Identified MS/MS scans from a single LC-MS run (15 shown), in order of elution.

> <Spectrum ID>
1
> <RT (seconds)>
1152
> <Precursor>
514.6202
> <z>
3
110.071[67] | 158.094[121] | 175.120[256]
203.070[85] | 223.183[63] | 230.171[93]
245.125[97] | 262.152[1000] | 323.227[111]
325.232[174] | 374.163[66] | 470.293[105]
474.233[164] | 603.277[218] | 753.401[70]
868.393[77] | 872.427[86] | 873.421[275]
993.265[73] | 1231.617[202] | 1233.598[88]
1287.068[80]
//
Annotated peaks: y1 +R = 175.120, y2 +S = 262.152, y4 +PD = 474.233, y5 +E = 603.277, b3^2 +[+304.2071]-K[+304.2071]SD = 470.293, y1-17 = 158.094, y2-17 = 245.125
Top candidate: [+304.2071]-K[+304.2071]SDEPDSR, 0.99
PTMs: a TMTpro tag on the N-terminus and a TMTpro tag on K1; Molecular formula: C52[13C]14H110N14[15N]4O23

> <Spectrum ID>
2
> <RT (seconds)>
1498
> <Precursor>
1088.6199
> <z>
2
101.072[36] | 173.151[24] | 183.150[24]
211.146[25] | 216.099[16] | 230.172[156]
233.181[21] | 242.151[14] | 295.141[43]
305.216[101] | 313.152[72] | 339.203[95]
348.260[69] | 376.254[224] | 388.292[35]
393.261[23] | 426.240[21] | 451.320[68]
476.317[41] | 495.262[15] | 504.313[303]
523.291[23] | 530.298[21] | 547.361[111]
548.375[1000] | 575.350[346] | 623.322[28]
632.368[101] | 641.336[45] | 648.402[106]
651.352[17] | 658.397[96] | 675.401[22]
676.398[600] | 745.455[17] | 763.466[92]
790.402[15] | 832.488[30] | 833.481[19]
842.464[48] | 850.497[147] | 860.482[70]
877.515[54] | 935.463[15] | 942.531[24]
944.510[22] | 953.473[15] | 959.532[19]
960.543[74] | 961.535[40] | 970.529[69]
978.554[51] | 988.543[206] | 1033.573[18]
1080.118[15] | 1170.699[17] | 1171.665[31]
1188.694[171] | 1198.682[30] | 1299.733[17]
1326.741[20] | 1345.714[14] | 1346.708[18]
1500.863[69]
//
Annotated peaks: y1 +K[+304.2071] = 451.320, y2 +P = 548.375, y4 +SQ = 763.466, y5 +S = 850.497, y6 +Q = 978.554, y8 +PL = 1188.694, b1 +[+304.2071]-A = 376.254, b2 +Q = 504.313, b3 +A = 575.350, b4 +T = 676.398, b6 +PS = 860.482, b7 +Q = 988.543, b9 +PL = 1198.682, b10 +Q = 1326.741, y4-18 = 745.455, y5-18 = 832.488, y5-17 = 833.481, y6-18 = 960.543, y6-17 = 961.535, y8-17 = 1171.665, y9-17 = 1299.733, b7-18 = 970.529, a1 = 348.260, a2 = 476.317, a3 = 547.361, a4 = 648.402, int(PL-28) = 183.150, int(PL) = 211.146, int(SQ) = 216.099, int(LQ) = 242.151, int(PSQ-18) = 295.141, int(PSQ) = 313.152, int(QPL) = 339.203, int(SQPL) = 426.240, int(PSQPL) = 523.291, int(PSQPLQ) = 651.352, immonium Q = 101.072, cleaved tag = 305.216
Top candidate: [+304.2071]-AQATPSQPLQSSQPK[+304.2071], 0.99
PTMs: a TMTpro tag on the N-terminus and a TMTpro tag on K15; Molecular formula: C82[13C]14H160N22[15N]4O30

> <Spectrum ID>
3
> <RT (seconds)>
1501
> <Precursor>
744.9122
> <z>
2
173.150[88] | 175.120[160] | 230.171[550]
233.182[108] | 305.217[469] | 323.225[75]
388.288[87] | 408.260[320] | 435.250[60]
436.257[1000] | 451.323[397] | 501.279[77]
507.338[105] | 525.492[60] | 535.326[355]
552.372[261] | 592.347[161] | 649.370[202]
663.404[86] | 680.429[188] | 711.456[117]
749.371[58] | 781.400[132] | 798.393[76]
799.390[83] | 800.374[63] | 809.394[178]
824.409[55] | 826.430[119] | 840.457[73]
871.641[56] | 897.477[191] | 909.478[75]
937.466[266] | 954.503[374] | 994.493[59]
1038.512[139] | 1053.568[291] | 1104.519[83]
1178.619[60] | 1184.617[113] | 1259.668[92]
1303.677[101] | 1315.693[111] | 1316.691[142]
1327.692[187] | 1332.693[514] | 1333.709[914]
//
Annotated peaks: y1 +K[+304.2071] = 451.323, y2 +T = 552.372, y3 +Q = 680.429, y4 +C[+57.0215] = 840.457, y5 +G = 897.477, y6 +G = 954.503, y7 +V = 1053.568, b1 +[+304.2071]-M = 436.257, b2 +V = 535.326, b3 +G = 592.347, b4 +G = 649.370, b5 +C[+57.0215] = 809.394, b6 +Q = 937.466, b7 +T = 1038.512, y3-17 = 663.404, a1 = 408.260, a2 = 507.338, a5 = 781.400, cleaved tag = 305.217
Top candidate: [+304.2071]-MVGGC[+57.0215]QTK[+304.2071], 0.99
PTMs: a TMTpro tag on the N-terminus, carbamidomethylation on C5 and a TMTpro tag on K8; Molecular formula: C50[13C]14H111N13[15N]4O18S2

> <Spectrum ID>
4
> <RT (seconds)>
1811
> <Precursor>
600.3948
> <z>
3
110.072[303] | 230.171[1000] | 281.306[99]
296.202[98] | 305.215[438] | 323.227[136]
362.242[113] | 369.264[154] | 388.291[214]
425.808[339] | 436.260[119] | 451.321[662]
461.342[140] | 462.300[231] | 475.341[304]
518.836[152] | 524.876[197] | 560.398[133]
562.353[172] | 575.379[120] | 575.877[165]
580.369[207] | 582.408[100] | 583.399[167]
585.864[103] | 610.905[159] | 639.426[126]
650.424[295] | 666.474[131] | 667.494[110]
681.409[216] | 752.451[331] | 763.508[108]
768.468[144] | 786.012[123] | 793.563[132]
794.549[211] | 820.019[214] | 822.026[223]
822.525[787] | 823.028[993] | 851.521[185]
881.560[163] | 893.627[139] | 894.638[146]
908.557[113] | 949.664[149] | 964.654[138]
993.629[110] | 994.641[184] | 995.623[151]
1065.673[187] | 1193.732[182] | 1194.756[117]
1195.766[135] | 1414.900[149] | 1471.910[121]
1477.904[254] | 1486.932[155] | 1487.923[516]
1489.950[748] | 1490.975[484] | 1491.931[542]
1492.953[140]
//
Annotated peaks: y1 +K[+304.2071] = 451.321, y3 +AQ = 650.424, y4 +L = 763.508, b1 +[+304.2071]-G = 362.242, b2 +K[+304.2071] = 794.549, b3^2 +E = 462.300, b4^2 +L = 518.836, b5^2 +L = 575.379, b6^2 +A = 610.905, y2-17 = 562.353, b5^2 M+1 = 575.877
Top candidate: [+304.2071]-GK[+304.2071]ELLAQK[+304.2071], 0.90
PTMs: a TMTpro tag on the N-terminus, a TMTpro tag on K2 and a TMTpro tag on K8; Molecular formula: C63[13C]21H146N14[15N]6O21

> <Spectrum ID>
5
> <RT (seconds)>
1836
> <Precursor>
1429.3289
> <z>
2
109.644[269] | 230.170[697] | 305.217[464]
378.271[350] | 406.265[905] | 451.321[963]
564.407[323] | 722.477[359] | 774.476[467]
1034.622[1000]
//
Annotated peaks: y1 +K[+304.2071] = 451.321, y2 +L = 564.407, y4 +GT = 722.477, y7 +PQS = 1034.622, b1 +[+304.2071]-T = 406.265, b5 = 774.476, a1 = 378.271, cleaved tag = 305.217
Top candidate: [+304.2071]-TPALSPQRPLTTQQPQSGTLK[+304.2071], 0.90
PTMs: a TMTpro tag on the N-terminus and a TMTpro tag on K21; Molecular formula: C113[13C]14H215N31[15N]4O38

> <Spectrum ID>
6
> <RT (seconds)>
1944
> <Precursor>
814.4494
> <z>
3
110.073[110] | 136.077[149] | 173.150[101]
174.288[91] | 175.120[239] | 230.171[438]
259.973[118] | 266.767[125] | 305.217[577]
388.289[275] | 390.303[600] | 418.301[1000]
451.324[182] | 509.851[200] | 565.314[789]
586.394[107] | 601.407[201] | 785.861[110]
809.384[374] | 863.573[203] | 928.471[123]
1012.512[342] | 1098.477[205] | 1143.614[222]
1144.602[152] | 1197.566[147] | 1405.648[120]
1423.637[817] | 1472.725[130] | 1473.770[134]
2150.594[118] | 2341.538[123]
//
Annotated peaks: y1 +R = 175.120, y4 +VQY = 565.314, y6 +ED = 809.384, y9 +SSD = 1098.477, y12 +PEV = 1423.637, y13^2 +K[+304.2071] = 928.471, y15^2 +PA = 1012.512, b1 +[+304.2071]-L = 418.301, b3 +PA = 586.394, b4^2 +K[+304.2071] = 509.851, y12-18 = 1405.648, a1 = 390.303, int(PAK[+304.2071]) = 601.407, immonium Y = 136.077, cleaved tag = 305.217
Top candidate: [+304.2071]-LPAK[+304.2071]PEVSSDEDVQYR, 0.90
PTMs: a TMTpro tag on the N-terminus and a TMTpro tag on K4; Molecular formula: C95[13C]14H175N23[15N]4O35

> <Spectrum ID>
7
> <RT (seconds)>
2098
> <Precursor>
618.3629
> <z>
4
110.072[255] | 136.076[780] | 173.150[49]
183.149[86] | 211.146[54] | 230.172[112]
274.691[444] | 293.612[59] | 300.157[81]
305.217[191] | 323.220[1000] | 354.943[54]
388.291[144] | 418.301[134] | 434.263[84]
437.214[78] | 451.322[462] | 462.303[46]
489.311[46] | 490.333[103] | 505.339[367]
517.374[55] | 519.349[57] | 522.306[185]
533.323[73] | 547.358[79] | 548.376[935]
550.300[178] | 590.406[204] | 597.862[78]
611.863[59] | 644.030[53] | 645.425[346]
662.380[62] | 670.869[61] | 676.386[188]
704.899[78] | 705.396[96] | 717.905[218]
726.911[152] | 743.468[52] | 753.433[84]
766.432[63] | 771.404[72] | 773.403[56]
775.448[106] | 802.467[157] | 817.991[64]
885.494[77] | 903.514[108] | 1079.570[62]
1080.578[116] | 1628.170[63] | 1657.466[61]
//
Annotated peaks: y1 +K[+304.2071] = 451.322, y2 +P = 548.376, y2^2 = 274.691, y3 +P = 645.425, y3^2 = 323.220, b1 +[+304.2071]-I = 418.301, b9^2 = 611.863, b10^2 +E = 676.386, b11^2 +T = 726.911, b11-18^2 = 717.905, b12-18^2 = 766.432, int(PL-28) = 183.149, int(PL) = 211.146, int(GEL) = 300.157, int(GELH) = 437.214, immonium H = 110.072, immonium Y = 136.076, cleaved tag = 305.217
Top candidate: [+304.2071]-IGELHPSLAETPLYPPK[+304.2071], 0.90
PTMs: a TMTpro tag on the N-terminus and a TMTpro tag on K17; Molecular formula: C103[13C]14H186N22[15N]4O31

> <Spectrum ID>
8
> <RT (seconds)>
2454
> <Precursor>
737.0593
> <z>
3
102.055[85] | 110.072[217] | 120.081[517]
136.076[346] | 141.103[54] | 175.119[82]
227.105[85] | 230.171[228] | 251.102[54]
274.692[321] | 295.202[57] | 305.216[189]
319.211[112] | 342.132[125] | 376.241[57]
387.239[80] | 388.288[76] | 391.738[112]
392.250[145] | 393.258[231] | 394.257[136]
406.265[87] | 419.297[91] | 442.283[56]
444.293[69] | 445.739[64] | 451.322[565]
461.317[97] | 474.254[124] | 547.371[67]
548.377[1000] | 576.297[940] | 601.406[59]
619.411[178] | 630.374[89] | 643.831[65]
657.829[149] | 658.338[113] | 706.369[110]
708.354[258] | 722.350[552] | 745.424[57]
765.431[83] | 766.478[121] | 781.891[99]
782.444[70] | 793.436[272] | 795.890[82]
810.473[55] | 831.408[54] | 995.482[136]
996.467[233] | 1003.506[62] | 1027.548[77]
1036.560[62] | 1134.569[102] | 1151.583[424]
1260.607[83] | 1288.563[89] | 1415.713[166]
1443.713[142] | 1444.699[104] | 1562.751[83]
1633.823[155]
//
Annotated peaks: y1 +K[+304.2071] = 451.322, y2 +P = 548.377, y2^2 = 274.692, y3 +A = 619.411, y4 +F = 766.478, y10^2 = 781.891, b1 +[+304.2071]-R = 461.317, b3 +WY = 810.473, b5 +PE = 1036.560, b6 +D = 1151.583, b6^2 = 576.297, b7^2 +Y = 657.829, b8 +E = 1443.713, b8^2 = 722.350, b9^2 +F = 795.890, b10^2 +A = 831.408, y3-18 = 601.406, b2-17 = 630.374, b3-17 = 793.436, b6-17 = 1134.569, int(PE) = 227.105, int(PED) = 342.132, immonium E = 102.055, immonium F = 120.081, immonium Y = 136.076, cleaved tag = 305.216
Top candidate: [+304.2071]-RWYPEDYEFAPK[+304.2071], 0.99
PTMs: a TMTpro tag on the N-terminus and a TMTpro tag on K12; Molecular formula: C93[13C]14H151N19[15N]4O27

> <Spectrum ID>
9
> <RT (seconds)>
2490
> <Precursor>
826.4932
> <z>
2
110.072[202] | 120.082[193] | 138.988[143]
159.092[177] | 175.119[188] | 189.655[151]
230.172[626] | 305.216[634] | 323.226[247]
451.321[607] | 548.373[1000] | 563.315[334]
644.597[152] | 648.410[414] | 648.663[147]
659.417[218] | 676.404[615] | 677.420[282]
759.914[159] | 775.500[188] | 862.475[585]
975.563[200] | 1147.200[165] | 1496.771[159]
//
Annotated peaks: y1 +K[+304.2071] = 451.321, y2 +P = 548.373, y3 +E = 677.420, b3 +[+304.2071]-GSN = 563.315, b4 +I = 676.404, b5 +W = 862.475, b6 +L = 975.563, y3-18 = 659.417, immonium W = 159.092, cleaved tag = 305.216
Top candidate: [+304.2071]-GSNIWLEPK[+304.2071], 0.99
PTMs: a TMTpro tag on the N-terminus and a TMTpro tag on K9; Molecular formula: C64[13C]14H124N14[15N]4O20

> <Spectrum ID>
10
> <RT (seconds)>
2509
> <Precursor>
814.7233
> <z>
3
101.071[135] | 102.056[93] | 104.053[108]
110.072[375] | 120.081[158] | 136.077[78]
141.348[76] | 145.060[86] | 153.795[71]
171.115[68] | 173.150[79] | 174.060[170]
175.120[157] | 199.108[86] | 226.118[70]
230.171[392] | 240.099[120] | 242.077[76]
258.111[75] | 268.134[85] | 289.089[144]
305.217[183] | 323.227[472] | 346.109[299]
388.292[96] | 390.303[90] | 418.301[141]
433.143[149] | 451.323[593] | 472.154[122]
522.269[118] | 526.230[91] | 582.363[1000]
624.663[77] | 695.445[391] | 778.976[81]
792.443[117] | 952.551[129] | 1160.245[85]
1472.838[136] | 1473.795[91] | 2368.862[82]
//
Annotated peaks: y1 +K[+304.2071] = 451.323, y2 +M = 582.363, y3 +I = 695.445, y5 +EQ = 952.551, b1 +[+42.0106]-M = 174.060, b2 +D = 289.089, b3 +G = 346.109, b4 +S = 433.143, b5-18 = 472.154, int(GS) = 145.060, int(LG) = 171.115, int(PT) = 199.108, int(EQ-18) = 240.099, int(EQ) = 258.111, immonium Q = 101.071, immonium E = 102.056, immonium M = 104.053, cleaved tag = 305.217
Top candidate: [+42.0106]-MDGSGEQLGSGGPTSSEQIMK[+304.2071], 0.90
PTMs: acetylation on the N-terminus and a TMTpro tag on K21; Molecular formula: C93[13C]7H165N25[15N]2O39S2

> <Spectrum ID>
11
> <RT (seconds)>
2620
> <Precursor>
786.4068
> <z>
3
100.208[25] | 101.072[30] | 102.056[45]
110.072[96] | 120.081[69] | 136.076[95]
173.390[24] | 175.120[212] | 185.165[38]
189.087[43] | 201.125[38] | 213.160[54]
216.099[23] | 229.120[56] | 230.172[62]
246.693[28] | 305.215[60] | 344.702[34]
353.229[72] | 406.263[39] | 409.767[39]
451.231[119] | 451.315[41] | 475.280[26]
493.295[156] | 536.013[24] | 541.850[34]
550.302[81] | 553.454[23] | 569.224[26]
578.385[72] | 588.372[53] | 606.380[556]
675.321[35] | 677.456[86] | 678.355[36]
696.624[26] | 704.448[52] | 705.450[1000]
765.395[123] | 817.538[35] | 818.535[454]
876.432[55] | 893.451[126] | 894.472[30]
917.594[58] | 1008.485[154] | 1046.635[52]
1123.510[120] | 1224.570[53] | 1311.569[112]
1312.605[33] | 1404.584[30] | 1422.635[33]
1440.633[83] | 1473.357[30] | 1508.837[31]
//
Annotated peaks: y1 +R = 175.120, y3 +FE = 451.231, y4 +V = 550.302, y5 +Q = 678.355, y6 +S = 765.395, y7 +Q = 893.451, y8 +D = 1008.485, y9 +D = 1123.510, y10 +T = 1224.570, y11 +S = 1311.569, y12 +E = 1440.633, y15^2 +VIV = 876.432, b1 +[+304.2071]-T = 406.263, b2 +S = 493.295, b3 +L = 606.380, b4 +V = 705.450, b5 +I = 818.535, b6 +V = 917.594, b7 +E = 1046.635, y12-18 = 1422.635, b2-18 = 475.280, b3-18 = 588.372, a3 = 578.385, a4 = 677.456, int(LV-28) = 185.165, int(ST) = 189.087, int(SL) = 201.125, int(LV) = 213.160, int(QS) = 216.099, int(VE) = 229.120, immonium Q = 101.072, immonium E = 102.056, immonium F = 120.081, cleaved tag = 305.215
Top candidate: [+304.2071]-TSLVIVESTDDQSQVFER, 0.90
PTMs: a TMTpro tag on the N-terminus; Molecular formula: C95[13C]7H166N24[15N]2O37

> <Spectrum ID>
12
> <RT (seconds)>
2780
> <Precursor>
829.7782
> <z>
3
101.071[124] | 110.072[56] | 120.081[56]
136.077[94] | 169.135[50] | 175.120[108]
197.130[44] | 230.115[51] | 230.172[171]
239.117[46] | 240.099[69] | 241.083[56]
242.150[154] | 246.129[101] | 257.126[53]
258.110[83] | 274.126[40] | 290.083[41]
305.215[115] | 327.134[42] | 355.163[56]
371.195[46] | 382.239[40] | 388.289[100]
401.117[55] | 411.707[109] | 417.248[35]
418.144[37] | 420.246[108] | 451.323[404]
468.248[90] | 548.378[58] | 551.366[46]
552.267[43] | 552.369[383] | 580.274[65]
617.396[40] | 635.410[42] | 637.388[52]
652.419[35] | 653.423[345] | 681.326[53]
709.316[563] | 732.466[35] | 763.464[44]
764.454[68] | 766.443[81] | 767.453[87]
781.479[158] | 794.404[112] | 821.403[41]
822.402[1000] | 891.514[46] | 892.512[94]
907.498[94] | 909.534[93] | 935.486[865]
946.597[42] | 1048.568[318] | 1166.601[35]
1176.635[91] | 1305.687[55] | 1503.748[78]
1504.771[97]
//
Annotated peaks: y1 +K[+304.2071] = 451.323, y2 +T = 552.369, y3 +T = 653.423, y4 +Q = 781.479, y5 +Q = 909.534, b1 +[+304.2071]-D = 420.246, b2 +C[+57.0215] = 580.274, b3 +E = 709.316, b4 +L = 822.402, b5 +L = 935.486, b6 +L = 1048.568, b7 +Q = 1176.635, b8 +E = 1305.687, y3-18 = 635.410, y4-18 = 763.464, y4-17 = 764.454, y4-18^2 = 382.239, y5-18 = 891.514, y5-17 = 892.512, a3 = 681.326, a4 = 794.404, int(QT) = 230.115, int(QE-18) = 240.099, int(LQ) = 242.150, int(QQ) = 257.126, int(QE) = 258.110, int(C[+57.0215]E) = 290.083, int(LQE) = 371.195, int(QEC[+57.0215]) = 418.144, immonium Q = 101.071, cleaved tag = 305.215
Top candidate: [+304.2071]-DC[+57.0215]ELLLQEC[+57.0215]IQQTTK[+304.2071], 0.99
PTMs: a TMTpro tag on the N-terminus, carbamidomethylation on C2, carbamidomethylation on C9 and a TMTpro tag on K15; Molecular formula: C93[13C]14H181N23[15N]4O35S2

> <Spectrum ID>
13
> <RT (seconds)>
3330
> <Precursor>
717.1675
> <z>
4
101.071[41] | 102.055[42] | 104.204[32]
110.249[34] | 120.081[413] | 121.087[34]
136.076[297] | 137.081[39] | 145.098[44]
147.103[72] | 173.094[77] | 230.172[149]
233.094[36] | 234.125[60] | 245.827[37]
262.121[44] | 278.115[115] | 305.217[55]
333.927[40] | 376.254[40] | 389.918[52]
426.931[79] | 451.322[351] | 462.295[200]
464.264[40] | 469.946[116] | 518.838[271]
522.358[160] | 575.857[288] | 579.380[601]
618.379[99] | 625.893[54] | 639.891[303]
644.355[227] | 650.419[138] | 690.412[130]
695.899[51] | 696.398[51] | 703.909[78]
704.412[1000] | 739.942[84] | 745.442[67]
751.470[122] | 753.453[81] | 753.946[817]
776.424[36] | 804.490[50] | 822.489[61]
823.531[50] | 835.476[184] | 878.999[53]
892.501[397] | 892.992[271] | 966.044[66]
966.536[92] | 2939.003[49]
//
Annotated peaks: y1 +K[+304.2071] = 451.322, y2 +A = 522.358, y3 +G = 579.380, y4 +A = 650.419, y5 +T = 751.470, b1 +[+304.2071]-A = 376.254, b3^2 +K[+304.2071]D = 462.295, b4^2 +I = 518.838, b5^2 +N = 575.857, b6^2 +Q = 639.891, b7^2 +E = 704.412, b8^2 +V = 753.946, b9^2 +Y = 835.476, b10^2 +N = 892.501, b11^2 +F = 966.044, y6-18 = 804.490, b7-17^2 = 695.899, b8-17^2 = 745.442, int(AT-28) = 145.098, int(AT) = 173.094, int(NF-28) = 234.125, int(NF) = 262.121, int(YN) = 278.115, immonium Q = 101.071, immonium E = 102.055, immonium F = 120.081, immonium Y = 136.076, cleaved tag = 305.217, immonium Y M+1 = 137.081, b7-17^2 M+1 = 696.398
Top candidate: [+304.2071]-AK[+304.2071]DINQEVYNFLATAGAK[+304.2071], 0.99
PTMs: a TMTpro tag on the N-terminus, a TMTpro tag on K2 and a TMTpro tag on K18; Molecular formula: C111[13C]21H212N26[15N]6O37

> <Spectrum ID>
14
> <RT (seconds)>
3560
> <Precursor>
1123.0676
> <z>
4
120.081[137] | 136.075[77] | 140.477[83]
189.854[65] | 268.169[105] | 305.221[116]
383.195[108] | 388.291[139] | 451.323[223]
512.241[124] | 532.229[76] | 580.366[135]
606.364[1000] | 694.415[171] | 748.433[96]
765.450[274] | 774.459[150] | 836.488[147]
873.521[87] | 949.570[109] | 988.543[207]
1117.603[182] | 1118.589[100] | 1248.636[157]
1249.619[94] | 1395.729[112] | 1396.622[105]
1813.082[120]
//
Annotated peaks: y1 +K[+304.2071] = 451.323, y2 +E = 580.366, y3 +N = 694.415, y4 +A = 765.450, y5 +A = 836.488, y6 +L = 949.570, b2 +[+42.0106]-MK[+304.2071] = 606.364, b4 +PA = 774.459, b5 +V = 873.521, b6 +D = 988.543, b7 +E = 1117.603, b8 +M = 1248.636, int(PAV) = 268.169, int(PAVD) = 383.195, int(PAVDE) = 512.241, immonium F = 120.081, immonium Y = 136.075
Top candidate: [+42.0106]-MK[+304.2071]PAVDEMFPEGAGPYVDLDEAGGSTGLLMDLAANEK[+304.2071], 0.90
PTMs: acetylation on the N-terminus, a TMTpro tag on K2 and a TMTpro tag on K37; Molecular formula: C184[13C]14H312N42[15N]4O65S3

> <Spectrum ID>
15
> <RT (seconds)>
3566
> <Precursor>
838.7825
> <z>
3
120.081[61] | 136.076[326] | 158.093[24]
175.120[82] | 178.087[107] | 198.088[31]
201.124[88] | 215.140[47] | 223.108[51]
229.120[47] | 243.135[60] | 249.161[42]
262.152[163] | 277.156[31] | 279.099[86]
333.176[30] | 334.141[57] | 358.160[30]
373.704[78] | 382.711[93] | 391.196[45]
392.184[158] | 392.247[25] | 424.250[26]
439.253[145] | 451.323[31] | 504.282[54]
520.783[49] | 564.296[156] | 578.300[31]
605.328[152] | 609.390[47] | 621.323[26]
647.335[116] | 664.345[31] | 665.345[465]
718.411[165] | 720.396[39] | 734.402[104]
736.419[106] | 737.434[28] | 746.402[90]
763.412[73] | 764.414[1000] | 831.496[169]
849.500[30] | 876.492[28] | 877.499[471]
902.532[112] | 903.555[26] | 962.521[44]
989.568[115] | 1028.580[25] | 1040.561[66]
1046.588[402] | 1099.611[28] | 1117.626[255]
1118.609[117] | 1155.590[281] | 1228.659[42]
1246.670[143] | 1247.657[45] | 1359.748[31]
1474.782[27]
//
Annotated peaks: y1 +R = 175.120, y2 +S = 262.152, y3 +E = 391.196, y4 +L = 504.282, y5 +T = 605.328, y6 +L = 718.411, y7 +L = 831.496, y8 +A = 902.532, y9 +S = 989.568, y10 +G = 1046.588, y11 +A = 1117.626, y12 +E = 1246.670, y13 +L = 1359.748, y14 +D = 1474.782, b1 +[+304.2071]-S = 392.247, b3 +GD = 564.296, b4 +T = 665.345, b5 +V = 764.414, b6 +L = 877.499, b7 +Y = 1040.561, b8 +D = 1155.590, y1-17 = 158.093, y10-18 = 1028.580, y11-18 = 1099.611, y12-18 = 1228.659, b4-18 = 647.335, b5-18 = 746.402, a5 = 736.419, a6 = 849.500, int(TV) = 201.124, int(LT) = 215.140, int(DL) = 229.120, int(LE) = 243.135, int(LY-28) = 249.161, int(LY) = 277.156, int(YD) = 279.099, int(DLE) = 358.160, int(LYD) = 392.184, immonium Y = 136.076
Top candidate: [+304.2071]-SGDTVLYDLEAGSALLTLESR, 0.99
PTMs: a TMTpro tag on the N-terminus; Molecular formula: C103[13C]7H181N25[15N]2O39

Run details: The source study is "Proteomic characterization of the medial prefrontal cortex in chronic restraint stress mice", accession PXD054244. Sample: Mus musculus. Experimental condition: material: medial prefrontal cortex. Protease used: trypsin. Instrument of acquisition: Orbitrap Fusion Lumos.